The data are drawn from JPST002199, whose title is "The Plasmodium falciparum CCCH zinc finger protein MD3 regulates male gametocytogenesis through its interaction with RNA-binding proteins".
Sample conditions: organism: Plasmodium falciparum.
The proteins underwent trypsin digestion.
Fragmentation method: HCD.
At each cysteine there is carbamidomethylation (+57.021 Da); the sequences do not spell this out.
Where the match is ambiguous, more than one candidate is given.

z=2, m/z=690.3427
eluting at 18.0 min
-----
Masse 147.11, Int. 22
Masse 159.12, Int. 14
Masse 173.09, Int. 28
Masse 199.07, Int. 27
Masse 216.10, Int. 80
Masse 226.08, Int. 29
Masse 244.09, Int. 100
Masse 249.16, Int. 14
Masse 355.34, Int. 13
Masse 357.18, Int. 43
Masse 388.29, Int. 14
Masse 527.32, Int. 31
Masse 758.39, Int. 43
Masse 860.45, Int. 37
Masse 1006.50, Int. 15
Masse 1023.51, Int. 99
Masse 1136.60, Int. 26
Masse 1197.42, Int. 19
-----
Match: NEIYENNDLKK
Confidence: high, 99%
Modifications: none; Error: -1.5 ppm; Intensity explained: 71%; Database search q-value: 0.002; Order taken from the database: N1-E2, E5-D8, L9-K10
Identified fragments: 147.11 (y(1)), 388.29 (y(3)), 860.45 (y(7)), 1023.51 (y(8)), 1136.60 (y(9)), 244.09 (b(2)), 357.18 (b(3)), 1006.50 (y(8)-17), 226.08 (b(2)-18), 216.10 (a(2))